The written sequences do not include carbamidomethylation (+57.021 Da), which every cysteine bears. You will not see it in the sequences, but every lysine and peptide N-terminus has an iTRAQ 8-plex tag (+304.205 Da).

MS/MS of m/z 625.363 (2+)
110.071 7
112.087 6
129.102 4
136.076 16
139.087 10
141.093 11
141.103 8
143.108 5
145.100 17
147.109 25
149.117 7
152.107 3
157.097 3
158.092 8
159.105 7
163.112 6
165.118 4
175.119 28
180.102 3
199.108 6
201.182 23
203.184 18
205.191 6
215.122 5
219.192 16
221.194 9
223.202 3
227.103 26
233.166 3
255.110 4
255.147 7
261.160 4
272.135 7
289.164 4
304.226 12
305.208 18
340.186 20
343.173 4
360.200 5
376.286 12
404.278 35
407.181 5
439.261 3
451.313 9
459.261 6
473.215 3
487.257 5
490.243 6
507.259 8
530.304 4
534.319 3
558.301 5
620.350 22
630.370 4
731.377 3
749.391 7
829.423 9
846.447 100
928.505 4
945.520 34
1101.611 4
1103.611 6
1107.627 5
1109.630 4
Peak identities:
y1 +R 175.12
y2 +N 289.16
y3 +A 360.20
y4 +F 507.26
y5 +L 620.35
y6 +E 749.39
y7 +P 846.45
b1 +V 404.28
b3 +PE 630.37
y1-17 158.09
y2-17 272.14
y3-17 343.17
y4-17 490.24
y6-18 731.38
y7-17 829.42
a1 376.29
internal PEL 340.19
internal PELF 487.26
immonium R-17 112.09
Proposed peptide: VPELFANR
ID confidence: very strong, 99%
Formula: C50[13C]7H92N15[15N]O15; Matched intensity: 43%; From protein: Regulator of chromosome condensation (RCC1, A0A452G9R9); Residues: 229-236; Species: Capra hircus

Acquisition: Material from Capra hircus was analysed. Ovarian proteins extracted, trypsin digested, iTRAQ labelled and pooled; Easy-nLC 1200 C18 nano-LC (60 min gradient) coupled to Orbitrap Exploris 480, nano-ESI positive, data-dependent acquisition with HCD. Experimental condition: strain: Anhui white goat; material: ovary; itraq mix: prepubertal and pubertal ovaries. Cleavage enzyme: trypsin.